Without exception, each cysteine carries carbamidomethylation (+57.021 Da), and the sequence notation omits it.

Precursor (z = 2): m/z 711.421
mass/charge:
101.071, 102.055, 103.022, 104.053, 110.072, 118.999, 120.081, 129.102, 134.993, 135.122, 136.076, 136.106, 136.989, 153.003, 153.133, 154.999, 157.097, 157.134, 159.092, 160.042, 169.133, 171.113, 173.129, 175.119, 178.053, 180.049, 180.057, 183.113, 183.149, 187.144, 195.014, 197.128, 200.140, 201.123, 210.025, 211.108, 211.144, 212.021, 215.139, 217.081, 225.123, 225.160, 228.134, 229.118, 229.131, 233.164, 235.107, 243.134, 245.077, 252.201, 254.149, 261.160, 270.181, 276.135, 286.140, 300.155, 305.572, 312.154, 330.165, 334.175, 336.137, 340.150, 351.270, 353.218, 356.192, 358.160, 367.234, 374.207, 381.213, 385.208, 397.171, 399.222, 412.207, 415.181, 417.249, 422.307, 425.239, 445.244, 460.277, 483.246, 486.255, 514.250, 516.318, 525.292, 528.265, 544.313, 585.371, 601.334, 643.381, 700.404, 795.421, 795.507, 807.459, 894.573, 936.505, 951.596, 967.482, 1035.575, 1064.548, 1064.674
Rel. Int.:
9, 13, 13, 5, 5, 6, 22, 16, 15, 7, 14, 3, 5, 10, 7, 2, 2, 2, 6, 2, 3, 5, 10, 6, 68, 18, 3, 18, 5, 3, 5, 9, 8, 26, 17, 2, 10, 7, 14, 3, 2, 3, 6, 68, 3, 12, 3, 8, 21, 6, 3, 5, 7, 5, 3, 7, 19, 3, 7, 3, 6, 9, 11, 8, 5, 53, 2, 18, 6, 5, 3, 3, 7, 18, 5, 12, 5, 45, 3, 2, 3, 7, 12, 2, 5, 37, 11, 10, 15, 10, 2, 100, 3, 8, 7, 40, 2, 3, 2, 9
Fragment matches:
102.055: imm E
135.122: y_1-H2O
136.076: imm Y
136.106: y_1-NH3
153.133: y_1
201.123: a_2
211.108: b_2-H2O
229.118: b_2
252.201: y_2
254.149: int. GVP
270.181: int. LGV
300.155: int. ELG
330.165: a_3
334.175: int. YAV
340.150: b_3-H2O
351.270: y_3
358.160: b_3
367.234: int. LGVP
374.207: int. PLY
399.222: int. ELGV
415.181: int. DELG
422.307: y_4
445.244: int. PLYA
528.265: b_5
544.313: int. PLYAV
585.371: y_5
643.381: int. PLYAVV
795.507: y_7
894.573: y_8
951.596: y_9
1064.674: y_10
Suggested sequence: LDELGVPLYAVVK(+6.02), 0.99
Modified residues: a heavy SILAC label on K13; Molecular formula: C61[13C]6H110N14O19; Backbone bonds with an ion: 10 of 12; Taxon: Mus musculus; Observed mass: 1420.827 Da; Order not shown by the fragments: L1-D2, P7-L8

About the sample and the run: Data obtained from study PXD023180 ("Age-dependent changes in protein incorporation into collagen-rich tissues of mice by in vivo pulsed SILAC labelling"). In terms of species, the sample is from Mus musculus. Sample conditions: treatment: pulsed SILAC heavy lysine diet. The protease here was trypsin. Fragmentation was carried out by HCD.